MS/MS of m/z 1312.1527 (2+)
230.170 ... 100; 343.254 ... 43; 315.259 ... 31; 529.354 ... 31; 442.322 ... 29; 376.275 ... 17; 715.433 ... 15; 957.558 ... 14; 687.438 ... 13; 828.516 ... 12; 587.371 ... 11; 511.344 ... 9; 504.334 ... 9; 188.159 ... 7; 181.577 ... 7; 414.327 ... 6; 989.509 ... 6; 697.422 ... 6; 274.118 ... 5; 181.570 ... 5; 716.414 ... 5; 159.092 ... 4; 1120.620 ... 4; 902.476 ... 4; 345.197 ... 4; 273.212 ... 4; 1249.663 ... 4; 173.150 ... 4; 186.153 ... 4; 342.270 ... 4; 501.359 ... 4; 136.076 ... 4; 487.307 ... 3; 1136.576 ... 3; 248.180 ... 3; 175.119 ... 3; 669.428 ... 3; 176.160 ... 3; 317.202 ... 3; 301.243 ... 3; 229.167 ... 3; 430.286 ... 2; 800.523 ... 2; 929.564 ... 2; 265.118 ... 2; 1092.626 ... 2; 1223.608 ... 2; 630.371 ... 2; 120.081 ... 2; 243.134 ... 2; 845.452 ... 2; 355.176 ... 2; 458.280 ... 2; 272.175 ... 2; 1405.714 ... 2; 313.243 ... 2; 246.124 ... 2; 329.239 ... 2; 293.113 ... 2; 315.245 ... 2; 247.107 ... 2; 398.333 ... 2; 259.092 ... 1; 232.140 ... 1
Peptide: [TMT6plex]-IVSWLEYESSFSGEEM[Oxidation]QK[TMT6plex]
Chance of being right: 99%
Other contenders: none in contention
Mods: a TMT 6/10/11-plex tag on the N-terminus, oxidation on M16 and a TMT 6/10/11-plex tag on K18 | Molecular formula: C112[13C]8H181N23[15N]2O38S | Precursor error: -0.8 ppm | Intensity explained: 84% | Backbone bonds with an ion: 10 of 17 | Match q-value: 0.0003 | Protein: Peptidyl-prolyl cis-trans isomerase FKBP4 (Fkbp4, P30416) | Protein's organism: Mus musculus | Neutral mass: 2622.291 Da
Matched peaks:
230.170 ... 100 [tag ion]; 343.254 ... 43 [b1+]; 315.259 ... 31 [a1+]; 529.354 ... 31 [b3+]; 442.322 ... 29 [b2+]; 376.275 ... 17 [y1+]; 715.433 ... 15 [b4+]; 957.558 ... 14 [b6+]; 687.438 ... 13 [a4+]; 828.516 ... 12 [b5+]; 587.371 ... 11 [y3-CH4SO+]; 511.344 ... 9 [b3-H2O+]; 504.334 ... 9 [y2+]; 188.159 ... 7 [?]; 181.577 ... 7 [?]; 414.327 ... 6 [a2+]; 989.509 ... 6 [y7-CH4SO+]; 697.422 ... 6 [b4-H2O+]; 274.118 ... 5 [SW internal]; 181.570 ... 5 [?]; 716.414 ... 5 [y4-CH4SO+]; 159.092 ... 4 [imm(W)]; 1120.620 ... 4 [b7+]; 902.476 ... 4 [y6-CH4SO+]; 345.197 ... 4 [?]; 273.212 ... 4 [?]; 1249.663 ... 4 [b8+]; 173.150 ... 4 [?]; 186.153 ... 4 [?]; 342.270 ... 4 [?]; 501.359 ... 4 [a3+]; 136.076 ... 4 [imm(Y)]; 487.307 ... 3 [y2-NH3+]; 1136.576 ... 3 [y8-CH4SO+]; 248.180 ... 3 [?]; 175.119 ... 3 [?]; 669.428 ... 3 [?]; 176.160 ... 3 [?]; 317.202 ... 3 [?]; 301.243 ... 3 [?]; 229.167 ... 3 [?]; 430.286 ... 2 [?]; 800.523 ... 2 [a5+]; 929.564 ... 2 [a6+]; 265.118 ... 2 [EY-CO internal]; 1092.626 ... 2 [a7+]; 1223.608 ... 2 [y9-CH4SO+]; 630.371 ... 2 [?]; 120.081 ... 2 [imm(F)]; 243.134 ... 2 [LE internal]; 845.452 ... 2 [y5-CH4SO+]; 355.176 ... 2 [?]; 458.280 ... 2 [?]; 272.175 ... 2 [?]; 1405.714 ... 2 [b10-H2O+]; 313.243 ... 2 [?]; 246.124 ... 2 [SW-CO internal]; 329.239 ... 2 [?]; 293.113 ... 2 [EY internal]; 315.245 ... 2 [?]; 247.107 ... 2 [?]; 398.333 ... 2 [?]; 259.092 ... 1 [EE internal]; 232.140 ... 1 [?]

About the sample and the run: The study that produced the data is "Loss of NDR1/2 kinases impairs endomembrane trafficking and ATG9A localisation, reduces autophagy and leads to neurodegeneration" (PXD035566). Sample: Mus musculus. Conditions of this sample: strain: C57BL/6J background; material: hippocampus; time: postnatal day 20; extract: total proteome (phospho-enrichment flow-through), high-pH reversed-phase fraction; tmt mix: 5 control and 5 Ndr1/2 double knockout hippocampi; fraction: high-pH fraction 4. Protease used: trypsin. These are HCD spectra acquired on Orbitrap Eclipse.